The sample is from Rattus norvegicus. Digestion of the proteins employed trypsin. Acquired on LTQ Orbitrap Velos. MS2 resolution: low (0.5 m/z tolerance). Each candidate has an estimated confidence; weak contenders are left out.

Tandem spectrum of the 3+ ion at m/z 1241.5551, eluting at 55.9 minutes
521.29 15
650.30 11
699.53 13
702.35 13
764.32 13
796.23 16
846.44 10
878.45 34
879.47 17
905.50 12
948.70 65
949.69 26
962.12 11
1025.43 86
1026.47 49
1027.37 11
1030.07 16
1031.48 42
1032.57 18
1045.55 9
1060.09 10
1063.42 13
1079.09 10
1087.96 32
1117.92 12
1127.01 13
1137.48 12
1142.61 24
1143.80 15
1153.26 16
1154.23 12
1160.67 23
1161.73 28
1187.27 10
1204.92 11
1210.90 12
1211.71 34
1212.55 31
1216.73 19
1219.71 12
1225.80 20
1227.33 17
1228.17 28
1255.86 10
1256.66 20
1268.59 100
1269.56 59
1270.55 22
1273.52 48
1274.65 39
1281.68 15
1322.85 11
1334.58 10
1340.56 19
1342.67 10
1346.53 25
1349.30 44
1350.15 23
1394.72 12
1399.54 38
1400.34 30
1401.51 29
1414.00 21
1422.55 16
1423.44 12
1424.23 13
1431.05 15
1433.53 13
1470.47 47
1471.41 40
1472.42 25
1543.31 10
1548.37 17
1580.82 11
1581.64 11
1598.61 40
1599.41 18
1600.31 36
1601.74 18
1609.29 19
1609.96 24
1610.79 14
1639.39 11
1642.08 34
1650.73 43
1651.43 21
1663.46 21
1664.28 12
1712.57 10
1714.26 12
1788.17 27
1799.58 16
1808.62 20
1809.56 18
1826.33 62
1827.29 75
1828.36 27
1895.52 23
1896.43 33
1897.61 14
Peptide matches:
1) ENFIGRQWEIC(+57.02)DDYPSLQAMGWFNNEVGSMK isolated at M+1, probable, 90%
PTMs: carbamidomethylation on C11 | Molecular formula: C164H237N43O51S3 | Monoisotopic mass: 3720.6436 Da | Residues whose order the peaks leave open: E1-I4, G5-W8, P15-L17, G28-K31
Peak identities: y11 (1268.59) | y9 (1025.43) | y17^2 (948.70) | y11 isotope (1269.56) | y9 isotope (1026.47) | b10 (1273.52) | y13 (1470.47) | b22^2 (1349.30) | b27^2 (1650.73) | b8 (1031.48) | y14 (1598.61) | y13 isotope (1471.41) | b10 isotope (1274.65) | y12 (1399.54) | y8 (878.45) | y10 (1211.71) | y19^2 (1087.96) | y10 isotope (1212.55) | y23^2 (1346.53) | y27^2 (1609.96) | b14-H2O (1808.62) | y14 isotope (1599.41) | b8 isotope (1032.57) | b14-H2O isotope (1809.56) | y8 isotope (879.47) | y18^2 (1030.07) | b23^2 (1422.55) | y5 (521.29) | y22^2 (1281.68) | b11 (1433.53) | y7 (764.32) | y6 (650.30)